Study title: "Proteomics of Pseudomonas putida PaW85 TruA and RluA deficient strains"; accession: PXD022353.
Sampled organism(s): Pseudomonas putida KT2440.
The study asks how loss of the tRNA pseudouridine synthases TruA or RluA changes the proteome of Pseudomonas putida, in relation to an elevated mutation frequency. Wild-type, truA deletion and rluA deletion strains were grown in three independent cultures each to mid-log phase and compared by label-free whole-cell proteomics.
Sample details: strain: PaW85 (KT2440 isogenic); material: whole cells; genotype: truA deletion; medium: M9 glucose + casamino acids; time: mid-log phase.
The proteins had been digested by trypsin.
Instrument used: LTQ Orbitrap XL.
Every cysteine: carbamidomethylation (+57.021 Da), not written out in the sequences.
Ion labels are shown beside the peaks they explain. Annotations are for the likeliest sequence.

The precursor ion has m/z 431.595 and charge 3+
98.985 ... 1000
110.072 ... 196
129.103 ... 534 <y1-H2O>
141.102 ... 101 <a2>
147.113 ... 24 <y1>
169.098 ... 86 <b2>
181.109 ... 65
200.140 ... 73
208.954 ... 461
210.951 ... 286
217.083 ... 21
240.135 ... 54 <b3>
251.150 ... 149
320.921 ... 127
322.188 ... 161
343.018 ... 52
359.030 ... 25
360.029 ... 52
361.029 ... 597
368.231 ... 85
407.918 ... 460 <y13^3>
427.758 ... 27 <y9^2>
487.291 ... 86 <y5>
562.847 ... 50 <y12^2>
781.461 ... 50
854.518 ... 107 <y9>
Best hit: APAAKPAAKPAATK - 0.50 / PAAKPAAAKPTAAK - 0.40 / something unlisted - 0.10
More than one peptide fits the precursor and some of the fragments.
Precursor neutral mass: 1291.763 Da